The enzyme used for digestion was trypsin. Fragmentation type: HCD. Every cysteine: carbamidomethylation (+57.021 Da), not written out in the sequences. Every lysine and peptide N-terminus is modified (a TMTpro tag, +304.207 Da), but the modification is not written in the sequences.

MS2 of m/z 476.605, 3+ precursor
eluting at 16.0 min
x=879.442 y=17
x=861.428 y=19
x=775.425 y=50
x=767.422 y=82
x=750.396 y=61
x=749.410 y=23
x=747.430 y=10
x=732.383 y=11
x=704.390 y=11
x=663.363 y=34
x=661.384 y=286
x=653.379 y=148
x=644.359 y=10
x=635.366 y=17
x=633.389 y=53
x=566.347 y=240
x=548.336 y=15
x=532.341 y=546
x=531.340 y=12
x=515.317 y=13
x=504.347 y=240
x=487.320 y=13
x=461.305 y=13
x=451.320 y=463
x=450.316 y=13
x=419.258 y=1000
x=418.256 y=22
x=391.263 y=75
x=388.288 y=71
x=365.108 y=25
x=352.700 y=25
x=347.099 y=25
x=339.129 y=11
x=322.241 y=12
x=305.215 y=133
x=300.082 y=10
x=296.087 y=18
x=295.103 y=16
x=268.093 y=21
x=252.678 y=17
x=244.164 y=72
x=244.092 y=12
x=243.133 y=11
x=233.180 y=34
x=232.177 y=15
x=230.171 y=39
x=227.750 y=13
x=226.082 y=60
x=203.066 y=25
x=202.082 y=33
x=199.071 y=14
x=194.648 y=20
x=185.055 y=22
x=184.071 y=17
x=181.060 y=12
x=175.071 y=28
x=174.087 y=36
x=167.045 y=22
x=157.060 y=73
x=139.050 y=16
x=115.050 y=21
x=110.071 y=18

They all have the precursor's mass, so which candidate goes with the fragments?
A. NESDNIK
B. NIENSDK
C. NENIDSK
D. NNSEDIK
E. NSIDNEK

B

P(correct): 99%
Labelled peaks: [(451.32, "y1"), (566.35, "y2"), (653.38, "y3"), (767.42, "y4"), (419.26, "b1"), (532.34, "b2"), (661.38, "b3"), (775.43, "b4"), (548.34, "y2-H2O"), (635.37, "y3-H2O"), (749.41, "y4-H2O"), (750.40, "y4-NH3"), (879.44, "y5-NH3"), (515.32, "b2-NH3"), (644.36, "b3-NH3"), (391.26, "a1"), (504.35, "a2"), (633.39, "a3"), (747.43, "a4"), (174.09, "int. NS-CO"), (175.07, "int. SD-CO"), (184.07, "int. NS-H2O"), (185.06, "int. SD-H2O"), (202.08, "int. NS"), (203.07, "int. SD"), (226.08, "int. EN-H2O"), (243.13, "int. IE"), (244.09, "int. EN"), (305.22, "intact tag")]